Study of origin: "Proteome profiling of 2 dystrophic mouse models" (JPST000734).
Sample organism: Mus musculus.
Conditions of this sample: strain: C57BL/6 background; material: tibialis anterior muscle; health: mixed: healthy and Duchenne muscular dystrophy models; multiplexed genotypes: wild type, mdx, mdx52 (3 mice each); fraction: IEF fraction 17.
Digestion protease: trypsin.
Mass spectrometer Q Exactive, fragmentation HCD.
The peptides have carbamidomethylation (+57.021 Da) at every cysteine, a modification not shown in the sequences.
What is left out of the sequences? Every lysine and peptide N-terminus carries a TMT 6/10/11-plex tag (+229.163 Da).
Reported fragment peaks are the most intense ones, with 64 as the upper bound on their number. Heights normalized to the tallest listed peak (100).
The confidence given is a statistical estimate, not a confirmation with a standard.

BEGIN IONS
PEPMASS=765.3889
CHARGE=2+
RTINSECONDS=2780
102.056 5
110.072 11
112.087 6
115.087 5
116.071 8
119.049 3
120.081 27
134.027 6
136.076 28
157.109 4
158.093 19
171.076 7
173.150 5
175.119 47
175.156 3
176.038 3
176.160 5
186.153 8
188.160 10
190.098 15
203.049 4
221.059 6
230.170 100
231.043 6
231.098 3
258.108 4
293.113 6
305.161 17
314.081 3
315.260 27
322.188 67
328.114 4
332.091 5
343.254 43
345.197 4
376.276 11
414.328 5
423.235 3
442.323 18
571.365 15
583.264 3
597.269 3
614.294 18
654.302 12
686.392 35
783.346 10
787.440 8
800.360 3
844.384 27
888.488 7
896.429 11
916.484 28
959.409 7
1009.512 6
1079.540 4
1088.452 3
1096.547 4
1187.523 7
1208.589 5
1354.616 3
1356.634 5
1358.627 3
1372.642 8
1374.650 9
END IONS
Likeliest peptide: LVEN[+0.9840]TEYEFR (0.99)
Modified residues: deamidation on N4
Monoisotopic mass: 1528.7612 Da
Error: +1.3 ppm
Matched intensity: 73%
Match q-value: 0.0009
From protein: Titin (Ttn, A2ASS6)
Protein positions: 30397-30406
Assigned peaks:
  102.056 immonium E
  112.087 immonium R-NH3
  120.081 immonium F
  136.076 immonium Y
  157.109 y1-H2O
  158.093 y1-NH3
  175.119 y1
  230.170 tag ion
  231.098 internal TE
  293.113 internal EY
  305.161 y2-NH3
  315.260 a1
  322.188 y2
  343.254 b1
  414.328 a2
  442.323 b2
  571.365 b3
  597.269 y4-NH3
  614.294 y4
  686.392 b4
  787.440 b5
  844.384 y6
  888.488 a6
  916.484 b6
  959.409 y7
  1079.540 b7
  1088.452 y8
  1187.523 y9
  1208.589 b8